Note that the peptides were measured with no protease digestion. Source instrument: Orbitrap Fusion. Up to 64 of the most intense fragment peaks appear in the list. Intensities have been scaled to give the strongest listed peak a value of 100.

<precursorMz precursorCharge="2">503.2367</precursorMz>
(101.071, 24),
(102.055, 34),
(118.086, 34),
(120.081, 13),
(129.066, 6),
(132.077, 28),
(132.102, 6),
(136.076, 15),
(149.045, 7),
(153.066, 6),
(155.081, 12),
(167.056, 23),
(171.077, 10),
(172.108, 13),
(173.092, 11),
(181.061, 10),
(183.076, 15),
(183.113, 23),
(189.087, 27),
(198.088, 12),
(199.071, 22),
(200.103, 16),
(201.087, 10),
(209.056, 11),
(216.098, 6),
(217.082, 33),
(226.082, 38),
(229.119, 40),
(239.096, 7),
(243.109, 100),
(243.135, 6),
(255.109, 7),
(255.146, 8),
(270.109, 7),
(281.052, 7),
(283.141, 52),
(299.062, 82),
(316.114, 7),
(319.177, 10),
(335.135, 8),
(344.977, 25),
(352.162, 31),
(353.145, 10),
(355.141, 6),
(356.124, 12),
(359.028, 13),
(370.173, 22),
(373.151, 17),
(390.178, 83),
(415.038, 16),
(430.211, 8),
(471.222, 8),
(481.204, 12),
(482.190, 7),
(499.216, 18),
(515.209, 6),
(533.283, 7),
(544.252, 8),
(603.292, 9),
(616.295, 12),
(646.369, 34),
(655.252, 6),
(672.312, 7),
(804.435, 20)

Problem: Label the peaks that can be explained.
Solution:
mz,ion
101.071,Imm-Q
102.055,Imm-E
118.086,y1
120.081,Imm-F
226.082,b2-NH3
229.119,y2-H2O
243.109,b2
283.141,internal-PGQ
370.173,internal-PGQS
373.151,b3-NH3
390.178,b3
430.211,internal-QFPG
499.216,internal-PGQSE
544.252,b5
616.295,y6
672.312,b6

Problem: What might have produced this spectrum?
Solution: NQFPGQSEV
Reliability: 99%

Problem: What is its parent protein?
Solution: Zinc fingers and homeoboxes protein 3 (ZHX3, Q9H4I2), residues 516 to 524.

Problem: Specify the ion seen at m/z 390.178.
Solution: Peak m/z 390.178 -> b3: the first 3 residues (NQF), charge 1+.

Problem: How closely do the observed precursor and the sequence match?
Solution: Theoretical m/z 503.2354; mass error +2.5 ppm.

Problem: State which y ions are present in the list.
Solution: y1 and y6.